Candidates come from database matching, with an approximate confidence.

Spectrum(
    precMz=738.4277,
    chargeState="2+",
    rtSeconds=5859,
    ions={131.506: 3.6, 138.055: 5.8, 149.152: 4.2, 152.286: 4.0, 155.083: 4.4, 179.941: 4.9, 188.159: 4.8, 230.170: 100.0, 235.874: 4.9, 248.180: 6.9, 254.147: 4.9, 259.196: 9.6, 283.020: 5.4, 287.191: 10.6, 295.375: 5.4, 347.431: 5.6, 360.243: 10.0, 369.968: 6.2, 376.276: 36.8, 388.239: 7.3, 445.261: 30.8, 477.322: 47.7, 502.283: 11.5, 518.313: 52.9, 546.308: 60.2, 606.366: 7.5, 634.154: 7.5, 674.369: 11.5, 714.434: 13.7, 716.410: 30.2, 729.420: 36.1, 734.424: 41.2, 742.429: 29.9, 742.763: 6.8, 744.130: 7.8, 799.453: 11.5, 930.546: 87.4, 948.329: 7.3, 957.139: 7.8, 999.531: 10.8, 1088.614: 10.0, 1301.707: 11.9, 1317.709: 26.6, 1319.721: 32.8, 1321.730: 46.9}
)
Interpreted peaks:
376.276	y_1
477.322	y_2
606.366	y_3
734.424	y_5
930.546	y_7
1088.614	y_9
287.191	b_1
388.239	b_2
445.261	b_3
546.308	b_4
742.429	b_6
799.453	b_7
999.531	b_9
716.410	y_5-H2O
259.196	a_1
360.243	a_2
518.313	a_4
714.434	a_6
729.420	parent-H2O++
230.170	intact tag
Suggested sequence: [TMT6plex]-GTGTPVGAETK[TMT6plex]
Confidence in the match: confident
PTMs: a TMT 6/10/11-plex tag on the N-terminus and a TMT 6/10/11-plex tag on K11; Molecular formula: C58[13C]8H112N14[15N]2O21; Monoisotopic mass: 1474.8397 Da; Share of listed intensity explained: 72%; Cleavages seen: 9 of 10; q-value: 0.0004; Taxon: Homo sapiens; Neutral mass: 1474.841 Da; Residues the ladder does not order: P5-V6

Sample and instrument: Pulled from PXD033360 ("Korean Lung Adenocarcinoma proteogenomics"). The biological material was derived from Homo sapiens. Protein cleavage by trypsin. The instrument was Q Exactive, and the fragmentation method was HCD.